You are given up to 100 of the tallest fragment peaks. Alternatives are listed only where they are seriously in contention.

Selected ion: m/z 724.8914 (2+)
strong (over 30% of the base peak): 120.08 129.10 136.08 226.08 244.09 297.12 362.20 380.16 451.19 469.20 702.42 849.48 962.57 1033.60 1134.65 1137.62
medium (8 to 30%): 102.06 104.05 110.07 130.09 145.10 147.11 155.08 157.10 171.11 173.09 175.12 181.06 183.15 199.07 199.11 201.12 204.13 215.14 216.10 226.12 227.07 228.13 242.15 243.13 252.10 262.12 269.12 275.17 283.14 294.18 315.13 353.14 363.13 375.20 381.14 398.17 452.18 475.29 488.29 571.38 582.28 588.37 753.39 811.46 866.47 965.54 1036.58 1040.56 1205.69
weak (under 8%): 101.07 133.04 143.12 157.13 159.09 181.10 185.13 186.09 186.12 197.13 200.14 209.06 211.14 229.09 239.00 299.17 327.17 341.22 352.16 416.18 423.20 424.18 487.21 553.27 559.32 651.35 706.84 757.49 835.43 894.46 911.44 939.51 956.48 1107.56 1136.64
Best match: ENATALFNLISAGK - high, 99%
Elemental formula: C64H105N17O21
Mass error: +0.8 ppm
Intensity explained: 60%
Species: Nematostella vectensis
Observed mass: 1447.768 Da
Stretches of unproven order: E1-N2
Annotation:
* 102.06 = a1
* 120.08 = imm(F)
* 129.10 = y1-H2O
* 130.09 = y1-NH3
* 145.10 = internal AT-CO
* 147.11 = y1
* 155.08 = internal AT-H2O
* 157.13 = internal AL-CO
* 173.09 = internal AT
* 185.13 = internal AL
* 186.09 = internal NA
* 186.12 = y2-H2O
* 200.14 = internal NL-CO
* 201.12 = internal IS
* 204.13 = y2
* 216.10 = a2
* 226.08 = b2-H2O
* 227.07 = b2-NH3
* 228.13 = internal NL
* 244.09 = b2
* 262.12 = internal FN
* 275.17 = y3
* 297.12 = b3-H2O
* 315.13 = b3
* 341.22 = internal NLI
* 362.20 = y4
* 375.20 = internal LFN
* 398.17 = b4-H2O
* 416.18 = b4
* 469.20 = b5-H2O
* 475.29 = y5
* 487.21 = b5
* 488.29 = internal LFNL
* 582.28 = b6-H2O
* 588.37 = y6
* 702.42 = y7
* 849.48 = y8
* 956.48 = b9-H2O
* 962.57 = y9
* 1033.60 = y10
* 1134.65 = y11
* 1205.69 = y12

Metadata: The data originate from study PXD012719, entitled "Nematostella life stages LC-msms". Organism of origin: Nematostella vectensis. The digest was prepared with trypsin. Acquisition was done on Q Exactive. Note that fragments of known charge are reported as if singly charged.